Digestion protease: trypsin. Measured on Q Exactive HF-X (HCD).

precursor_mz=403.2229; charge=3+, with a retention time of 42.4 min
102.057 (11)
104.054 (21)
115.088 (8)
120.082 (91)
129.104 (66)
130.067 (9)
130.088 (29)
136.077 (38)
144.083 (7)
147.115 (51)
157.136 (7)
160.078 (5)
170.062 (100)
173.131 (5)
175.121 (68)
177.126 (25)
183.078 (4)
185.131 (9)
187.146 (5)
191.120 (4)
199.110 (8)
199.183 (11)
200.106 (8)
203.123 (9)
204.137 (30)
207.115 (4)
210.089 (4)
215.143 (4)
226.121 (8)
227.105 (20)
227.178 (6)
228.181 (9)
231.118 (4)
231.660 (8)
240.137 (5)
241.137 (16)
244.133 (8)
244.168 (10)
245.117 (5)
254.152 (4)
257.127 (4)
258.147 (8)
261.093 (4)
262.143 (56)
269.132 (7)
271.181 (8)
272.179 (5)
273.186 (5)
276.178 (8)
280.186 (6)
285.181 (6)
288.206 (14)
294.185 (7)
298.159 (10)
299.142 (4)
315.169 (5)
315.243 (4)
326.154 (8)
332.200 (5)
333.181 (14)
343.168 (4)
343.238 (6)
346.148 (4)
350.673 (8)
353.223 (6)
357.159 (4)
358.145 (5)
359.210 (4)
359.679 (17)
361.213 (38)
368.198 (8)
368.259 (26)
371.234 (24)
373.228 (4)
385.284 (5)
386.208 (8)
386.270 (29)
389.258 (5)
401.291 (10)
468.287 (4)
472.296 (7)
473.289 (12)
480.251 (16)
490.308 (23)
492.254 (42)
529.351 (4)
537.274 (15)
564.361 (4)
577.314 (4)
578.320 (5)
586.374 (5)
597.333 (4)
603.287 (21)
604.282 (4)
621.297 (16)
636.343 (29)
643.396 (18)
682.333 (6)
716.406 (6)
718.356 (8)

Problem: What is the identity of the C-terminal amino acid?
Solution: K (lysine).

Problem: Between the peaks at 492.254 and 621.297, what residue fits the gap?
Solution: The difference is 129.043, which corresponds to glutamate (E), residue mass 129.043.

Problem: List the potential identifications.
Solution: FKLTPEMVDK [0.99]

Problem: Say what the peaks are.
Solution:
immonium E 102.057
immonium M 104.054
immonium F 120.082
y1-H2O+ 129.104
y1-NH3+ 130.088
y1+ 147.115
y2-H2O+ 244.133
y2-NH3+ 245.117
y2+ 262.143
b5-H2O++ 285.181
b5++ 294.185
int(KLT) 343.238
int(MVD) 346.148
y6-H2O++ 350.673
int(PEM) 358.145
y6++ 359.679
y3+ 361.213
b3+ 389.258
b4-H2O+ 472.296
b4+ 490.308
y4+ 492.254
y5-H2O+ 603.287
y5+ 621.297
b6+ 716.406
y6+ 718.356

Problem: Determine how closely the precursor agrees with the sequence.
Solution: Calculated m/z 403.2179 implies an error of +12.4 ppm.

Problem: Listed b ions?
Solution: b3, b4, b5 and b6.